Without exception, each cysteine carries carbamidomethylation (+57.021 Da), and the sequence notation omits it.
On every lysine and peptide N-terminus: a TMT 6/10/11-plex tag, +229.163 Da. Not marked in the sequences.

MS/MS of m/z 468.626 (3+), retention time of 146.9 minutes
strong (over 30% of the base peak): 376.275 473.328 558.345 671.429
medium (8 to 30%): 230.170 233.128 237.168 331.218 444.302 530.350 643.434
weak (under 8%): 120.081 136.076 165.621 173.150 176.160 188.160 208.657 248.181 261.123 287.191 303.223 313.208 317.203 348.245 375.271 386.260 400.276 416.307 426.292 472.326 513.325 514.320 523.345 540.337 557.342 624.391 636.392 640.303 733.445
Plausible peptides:
* TINIPYPK (prob. 99%)
Modifications: only the fixed ones
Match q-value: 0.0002
Source protein: Prolyl endopeptidase FAP (FAP, Q12884)
Fragment matches:
| m/z | ion |
|---|---|
| 136.076 | imm. Y |
| 230.170 | tag ion |
| 233.128 | int(PY-CO) |
| 237.168 | y2++ |
| 261.123 | int(PY) |
| 303.223 | a1+ |
| 331.218 | b1+ |
| 376.275 | y1+ |
| 416.307 | a2+ |
| 426.292 | b2-H2O+ |
| 444.302 | b2+ |
| 473.328 | y2+ |
| 530.350 | a3+ |
| 540.337 | b3-H2O+ |
| 558.345 | b3+ |
| 636.392 | y3+ |
| 643.434 | a4+ |
| 671.429 | b4+ |
| 733.445 | y4+ |

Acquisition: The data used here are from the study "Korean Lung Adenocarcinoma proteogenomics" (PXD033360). The biological source of the sample is Homo sapiens. Recorded for this sample: material: lung tissue; clinical group: never-smoker lung adenocarcinoma without EGFR or ALK alteration; extract: tryptic peptides, high-pH reversed-phase fraction, global proteome; fraction: 21. enzyme=trypsin. The instrument was Q Exactive, and the fragmentation method was HCD.